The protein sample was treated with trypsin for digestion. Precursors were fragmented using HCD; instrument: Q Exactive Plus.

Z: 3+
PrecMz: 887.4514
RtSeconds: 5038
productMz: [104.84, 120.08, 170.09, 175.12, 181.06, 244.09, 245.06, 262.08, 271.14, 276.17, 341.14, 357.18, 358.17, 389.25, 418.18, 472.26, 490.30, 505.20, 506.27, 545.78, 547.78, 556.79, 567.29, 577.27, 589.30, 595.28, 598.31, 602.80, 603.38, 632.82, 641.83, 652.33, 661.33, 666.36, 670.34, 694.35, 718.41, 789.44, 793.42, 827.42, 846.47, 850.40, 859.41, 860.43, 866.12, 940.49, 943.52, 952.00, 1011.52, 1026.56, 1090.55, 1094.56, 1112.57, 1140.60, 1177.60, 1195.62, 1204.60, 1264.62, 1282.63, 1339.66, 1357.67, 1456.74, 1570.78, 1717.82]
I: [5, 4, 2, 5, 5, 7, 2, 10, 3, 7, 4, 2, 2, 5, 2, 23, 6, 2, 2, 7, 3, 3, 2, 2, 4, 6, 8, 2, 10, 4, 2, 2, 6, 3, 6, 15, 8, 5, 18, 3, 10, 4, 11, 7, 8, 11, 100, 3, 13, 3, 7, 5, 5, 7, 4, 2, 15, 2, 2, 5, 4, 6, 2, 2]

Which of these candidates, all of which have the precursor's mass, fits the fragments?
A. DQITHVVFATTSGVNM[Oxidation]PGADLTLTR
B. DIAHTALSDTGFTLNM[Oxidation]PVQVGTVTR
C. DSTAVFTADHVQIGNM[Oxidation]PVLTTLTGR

Candidate A: DQITHVVFATTSGVNM[Oxidation]PGADLTLTR.

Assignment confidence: 99%
Ions assigned: 943.52 y9; 472.26 y9^2+; 793.42 b7; 1204.60 y11; 694.35 b6; 1011.52 b9; 859.41 b16^2+; 940.49 b8; 603.38 y5; 262.08 internal NM[Oxidation]; 846.47 y8; 718.41 y6; 866.12 precursor-CH4SO^3+; 598.31 b11-H2O^2+; 244.09 b2; 1090.55 y10; 1140.60 y11-CH4SO; 545.78 y10^2+; 276.17 y2; 595.28 b5; 670.34 b13-H2O^2+; 490.30 y4; 1456.74 b14; 175.12 y1; 1112.57 b10; 1094.56 b10-H2O; 1339.66 b13-H2O; 789.44 y7; 389.25 y3; 1357.67 b13; 850.40 b16-H2O^2+; 120.08 immonium F; 341.14 internal PGAD; 556.79 b10^2+; 271.14 internal GVN; 547.78 b10-H2O^2+; 1026.56 y10-CH4SO; 666.36 a6; 602.80 y11^2+; 506.27 b9^2+; 1717.82 b16; 418.18 internal GVNM[Oxidation]; 358.17 internal SGVN; 641.83 b12-H2O^2+; 1195.62 b11-H2O; 357.18 b3; 1570.78 b15; 577.27 b5-H2O; 567.29 a5